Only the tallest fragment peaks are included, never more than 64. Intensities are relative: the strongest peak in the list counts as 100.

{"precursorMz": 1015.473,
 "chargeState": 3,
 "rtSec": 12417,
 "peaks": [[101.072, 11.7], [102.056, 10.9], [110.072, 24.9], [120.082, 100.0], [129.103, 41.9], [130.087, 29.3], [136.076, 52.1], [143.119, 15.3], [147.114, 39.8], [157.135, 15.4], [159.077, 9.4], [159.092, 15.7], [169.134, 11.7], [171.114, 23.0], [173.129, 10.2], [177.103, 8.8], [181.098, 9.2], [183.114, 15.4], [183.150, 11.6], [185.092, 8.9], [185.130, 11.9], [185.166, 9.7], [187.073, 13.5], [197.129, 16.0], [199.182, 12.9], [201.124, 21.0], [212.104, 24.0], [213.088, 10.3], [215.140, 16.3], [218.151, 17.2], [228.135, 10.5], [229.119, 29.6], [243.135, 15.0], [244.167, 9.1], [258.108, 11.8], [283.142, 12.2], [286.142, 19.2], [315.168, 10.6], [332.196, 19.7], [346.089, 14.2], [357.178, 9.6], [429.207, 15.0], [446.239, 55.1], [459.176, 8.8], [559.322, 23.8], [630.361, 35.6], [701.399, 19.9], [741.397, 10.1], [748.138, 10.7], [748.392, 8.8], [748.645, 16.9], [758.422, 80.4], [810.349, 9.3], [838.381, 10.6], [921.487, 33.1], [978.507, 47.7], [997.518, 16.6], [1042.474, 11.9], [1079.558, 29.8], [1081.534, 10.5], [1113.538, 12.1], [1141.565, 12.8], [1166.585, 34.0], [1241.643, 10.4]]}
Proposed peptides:
1. (+43.01)-DDDANLERVC(+57.02)LLGC(+57.02)GFSTGYGAAINNAK (confidence 0.90)
Mods: carbamylation on the N-terminus, carbamidomethylation on C10 and carbamidomethylation on C14
Monoisotopic mass: 3043.3764 Da
Species: Homo sapiens
Order taken from the database: D1-F16
Annotated peaks: F immonium at 120.08 | y8 at 758.42 | y4 at 446.24 | Y immonium at 136.08 | y10 at 978.51 | y1-H2O at 129.10 | y1 at 147.11 | y6 at 630.36 | y12 at 1166.59 | y9 at 921.49 | y11 at 1079.56 | y1-NH3 at 130.09 | y5 at 559.32 | internal LG at 171.11 | y2-NH3 at 201.12 | y7 at 701.40 | y3 at 332.20 | y2 at 218.15 | internal LE-CO at 215.14 | internal AI-CO at 157.14 | internal LG-CO at 143.12 | y4-NH3 at 429.21 | internal LE at 243.14 | internal DA at 187.07 | internal AI at 185.13 | E immonium at 102.06 | y3-NH3 at 315.17 | internal NL at 228.14 | y8-NH3 at 741.40 | internal NLE at 357.18 | internal TG at 159.08

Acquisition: The analysed material came from Homo sapiens. Dissociation method: HCD.